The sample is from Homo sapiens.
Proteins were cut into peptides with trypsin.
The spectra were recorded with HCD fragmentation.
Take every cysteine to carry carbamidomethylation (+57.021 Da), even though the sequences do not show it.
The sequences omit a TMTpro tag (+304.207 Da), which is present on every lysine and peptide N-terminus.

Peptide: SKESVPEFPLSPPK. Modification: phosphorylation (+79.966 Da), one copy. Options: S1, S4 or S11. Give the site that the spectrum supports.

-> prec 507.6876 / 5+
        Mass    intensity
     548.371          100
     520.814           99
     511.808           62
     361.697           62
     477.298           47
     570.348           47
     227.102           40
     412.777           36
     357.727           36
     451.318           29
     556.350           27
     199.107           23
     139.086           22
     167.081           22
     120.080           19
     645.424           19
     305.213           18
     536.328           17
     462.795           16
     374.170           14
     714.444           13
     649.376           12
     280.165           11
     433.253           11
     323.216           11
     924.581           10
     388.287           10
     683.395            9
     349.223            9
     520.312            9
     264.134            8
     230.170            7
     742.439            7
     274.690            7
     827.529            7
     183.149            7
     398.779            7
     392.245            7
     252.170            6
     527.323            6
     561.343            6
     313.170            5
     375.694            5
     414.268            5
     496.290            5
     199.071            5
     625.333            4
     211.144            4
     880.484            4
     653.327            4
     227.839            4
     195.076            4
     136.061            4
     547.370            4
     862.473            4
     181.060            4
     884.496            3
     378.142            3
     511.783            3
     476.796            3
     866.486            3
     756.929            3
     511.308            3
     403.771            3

For b4^2+ at 520.814, b5^2+ at 570.348 and b7^2+ at 683.395, S11 gives a match and placement on S4 gives none. The modification must be on S11, not on S1, to fit b3^2+ at 477.298, b4^2+ at 520.814 and b5^2+ at 570.348. SKESVPEFPLS(ph)PPK, modified at S11.

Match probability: 0.99
Fragment assignments: 120.080: F immonium, 183.149: internal-PL-CO, 199.107: internal-PE-CO, 211.144: internal-PL, 227.102: internal-PE, 274.690: y2^2+, 305.213: intact tag, 323.216: y3^2+, 357.727: y4-H3PO4^2+, 374.170: internal-PEF, 378.142: internal-PLS(ph), 392.245: b1, 403.771: b2-H2O^2+, 412.777: b2^2+, 414.268: y5-H3PO4^2+, 451.318: y1, 462.795: y6-H3PO4^2+, 477.298: b3^2+, 511.783: y6^2+, 511.808: b4-H2O^2+, 520.814: b4^2+, 536.328: y7-H3PO4^2+, 548.371: y2, 561.343: b5-H2O^2+, 570.348: b5^2+, 645.424: y3, 649.376: y9-H3PO4^2+, 683.395: b7^2+, 714.444: y4-H3PO4, 756.929: b8^2+, 827.529: y5-H3PO4, 924.581: y6-H3PO4